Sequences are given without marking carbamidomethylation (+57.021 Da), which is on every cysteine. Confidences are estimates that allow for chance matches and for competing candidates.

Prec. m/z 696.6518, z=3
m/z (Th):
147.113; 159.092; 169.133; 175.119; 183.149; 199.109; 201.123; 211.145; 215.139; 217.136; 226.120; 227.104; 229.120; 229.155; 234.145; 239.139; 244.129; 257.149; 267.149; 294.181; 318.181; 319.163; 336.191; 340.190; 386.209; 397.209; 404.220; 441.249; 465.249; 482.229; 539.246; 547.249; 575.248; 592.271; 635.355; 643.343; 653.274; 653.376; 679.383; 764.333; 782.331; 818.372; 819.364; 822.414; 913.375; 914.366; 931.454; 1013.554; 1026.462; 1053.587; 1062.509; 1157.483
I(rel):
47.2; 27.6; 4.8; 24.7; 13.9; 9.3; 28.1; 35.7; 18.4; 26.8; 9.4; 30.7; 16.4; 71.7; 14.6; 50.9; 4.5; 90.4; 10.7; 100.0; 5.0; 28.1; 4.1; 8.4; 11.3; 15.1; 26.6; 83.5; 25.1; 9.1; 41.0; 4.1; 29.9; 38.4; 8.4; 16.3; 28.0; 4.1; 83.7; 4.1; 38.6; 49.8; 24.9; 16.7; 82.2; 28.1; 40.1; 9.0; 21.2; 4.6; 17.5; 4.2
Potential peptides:
1. DKYANPEIMIMENGYGDK, very high, 99%
Modifications: none | Formula: C90H138N22O31S2 | Error: -0.2 ppm | Backbone bonds with an ion: 11 of 17 | Observed mass: 2086.934 Da | Residues whose order the peaks leave open: D1-K2, Y3-N5, P6-E7, E12-N13, G16-D17
Annotated peaks:
ion	m/z
y1	147.113
b2-H2O	226.120
b2-NH3	227.104
b2	244.129
y3	319.163
internal PEI	340.190
y4	482.229
y5	539.246
b5-NH3	575.248
b5	592.271
y7-H2O	764.333
y7	782.331
b7	818.372
y8	913.375
b8	931.454
y9	1026.462
b9	1062.509
y10	1157.483

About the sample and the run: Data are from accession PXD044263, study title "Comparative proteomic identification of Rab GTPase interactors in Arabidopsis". Source organism: Arabidopsis thaliana. Sample conditions: strain: Col-0; material: roots; treatment: naphthyl acetic acid; dose: 5 µM; time: 3 days after treatment (17 days growth); medium: 0.3x Murashige and Skoog, 1% sucrose, liquid; extract: anti-GFP co-immunoprecipitation of crosslinked microsomes. enzyme=trypsin. Analysis was carried out on Q Exactive.